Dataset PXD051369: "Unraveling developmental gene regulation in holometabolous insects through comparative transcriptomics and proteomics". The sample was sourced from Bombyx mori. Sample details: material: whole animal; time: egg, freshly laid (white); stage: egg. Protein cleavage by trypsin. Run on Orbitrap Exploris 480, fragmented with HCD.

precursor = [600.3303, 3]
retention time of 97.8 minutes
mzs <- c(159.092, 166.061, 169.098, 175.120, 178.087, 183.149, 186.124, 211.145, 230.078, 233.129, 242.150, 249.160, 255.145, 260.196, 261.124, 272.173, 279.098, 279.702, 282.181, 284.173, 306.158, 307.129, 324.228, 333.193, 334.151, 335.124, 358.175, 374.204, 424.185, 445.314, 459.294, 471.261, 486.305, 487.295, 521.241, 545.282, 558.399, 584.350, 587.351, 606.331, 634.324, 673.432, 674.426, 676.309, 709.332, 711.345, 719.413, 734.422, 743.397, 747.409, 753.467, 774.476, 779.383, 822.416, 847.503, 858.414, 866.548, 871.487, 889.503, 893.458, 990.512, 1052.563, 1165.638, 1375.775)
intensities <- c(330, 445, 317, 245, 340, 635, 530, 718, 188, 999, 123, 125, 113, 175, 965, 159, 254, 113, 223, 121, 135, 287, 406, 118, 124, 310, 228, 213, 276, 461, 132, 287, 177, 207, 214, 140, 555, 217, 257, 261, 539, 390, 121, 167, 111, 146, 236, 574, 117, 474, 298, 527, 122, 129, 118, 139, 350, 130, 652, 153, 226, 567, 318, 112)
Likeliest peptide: YPYPILYDTDLK[Carbamidomethyl]LK, moderate or YPYPILYDTDLKLK[Carbamidomethyl], very low
Localization is not certain.
Neutral mass: 1797.969 Da
Matched peaks (best match): 233.129 a2, 260.196 y2, 261.124 b2, 279.702 y4^2, 324.228 int. PIL, 358.175 int. PYP, 424.185 b3, 445.314 y3, 471.261 int. PYPI, 487.295 int. YPIL, 521.241 b4, 558.399 y4, 584.350 int. PYPIL, 606.331 a5, 634.324 b5, 673.432 y5, 719.413 a6, 747.409 b6, 774.476 y6, 871.487 y7-H2O, 889.503 y7, 1052.563 y8, 1165.638 y9, 1375.775 y11